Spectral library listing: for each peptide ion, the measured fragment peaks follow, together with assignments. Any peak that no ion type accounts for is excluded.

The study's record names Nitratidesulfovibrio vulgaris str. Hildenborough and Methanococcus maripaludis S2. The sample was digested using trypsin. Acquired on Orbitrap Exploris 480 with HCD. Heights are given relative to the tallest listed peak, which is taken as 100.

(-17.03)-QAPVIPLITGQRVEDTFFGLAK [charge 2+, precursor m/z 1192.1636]
120.08 [10] [imm F]  129.10 [16] [y1-H2O]  130.09 [4] [y1-NH3]  147.11 [13] [y1]  169.10 [3] [int(AP)]
169.13 [17] [int(PV-CO)]  197.13 [8] [int(PV)]  200.14 [5] [y2-H2O]  211.15 [6] [int(IP)]  218.15 [18] [y2]
280.13 [13] [b3]  310.21 [6] [int(PVI)]  324.23 [4] [int(IPL)]  331.24 [8] [y3]  351.20 [47] [a4]
379.20 [100] [b4]  388.26 [21] [y4]  464.29 [21] [a5]  492.28 [39] [b5]  535.32 [12] [y5]
682.40 [6] [y6]  783.44 [21] [y7]  842.46 [5] [b16-H2O^2+]  938.00 [7] [y17-NH3^2+]  946.52 [44] [y17^2+]
994.56 [6] [y18-NH3^2+]  1003.07 [8] [y18^2+]  1003.57 [11] [y18^2+ 13C]  1101.12 [8] [y20^2+]  1110.59 [4] [b21-NH3^2+]
1183.14 [7] [precursor-H2O^2+]  1183.65 [12] [precursor-NH3^2+]  1467.78 [5] [y13]  1568.82 [13] [y14]  1600.89 [14] [b15]
1681.88 [7] [y15]  1892.02 [29] [y17]
Match probability: 99%

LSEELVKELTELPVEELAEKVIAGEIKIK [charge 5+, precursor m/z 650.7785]
102.05 [28] [imm E]  129.10 [53] [y1-H2O]  147.11 [6] [y1]  169.13 [12] [int(PV-CO)]  173.13 [20] [a2]
197.13 [11] [int(PV)]  201.12 [19] [b2]  215.14 [10] [int(LT)]  217.08 [8] [int(SE)]  229.12 [11] [int(VE)]
231.10 [17] [int(TE)]  242.19 [6] [y2-H2O]  259.09 [9] [int(EE)]  260.20 [8] [y2]  326.17 [15] [int(PVE)]
346.12 [9] [int(SEE)]  372.18 [6] [int(EEL)]  436.29 [5] [y8^2+]  455.22 [18] [int(PVEE)]  459.21 [8] [b4]
472.28 [6] [int(KELT)]  485.81 [7] [y9^2+]  501.38 [10] [y4]  562.82 [7] [b10-H2O^2+]  572.30 [11] [b5]
622.70 [100] [y17^3+]  627.34 [20] [b11-H2O^2+]  630.42 [7] [y5]  636.34 [7] [b11^2+]  660.39 [7] [y18^3+]
671.36 [14] [b6]  683.87 [9] [b12-H2O^2+]  687.45 [26] [y6]  706.45 [24] [y13^2+]  741.40 [6] [b13^2+]
758.48 [33] [y7]  770.97 [22] [y14^2+]  835.50 [56] [y15^2+]  860.50 [12] [y23^3+]  871.57 [21] [y8]
885.03 [23] [y16^2+]  928.50 [15] [b8]  933.55 [97] [y17^2+]  970.64 [12] [y9]  1041.58 [15] [b9]
1098.72 [7] [y10]  1271.68 [15] [b11]  1384.77 [11] [b12]
Match probability: 99%

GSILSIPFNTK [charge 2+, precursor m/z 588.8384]
120.08 [5] [imm F]  129.10 [13] [y1-H2O]  147.11 [2] [y1]  230.15 [2] [a3]  240.14 [40] [b3-H2O]
248.16 [3] [y2]  258.15 [16] [b3]  343.23 [2] [a4]  345.18 [3] [y3-NH3]  359.17 [9] [int(PFN)]
362.21 [7] [y3]  371.23 [6] [b4]  440.25 [8] [b5-H2O]  458.26 [5] [b5]  460.22 [7] [int(PFNT)]
509.27 [6] [y4]  606.33 [100] [y5]  719.41 [15] [y6]  806.44 [46] [y7]  919.53 [29] [y8]
Match probability: 99%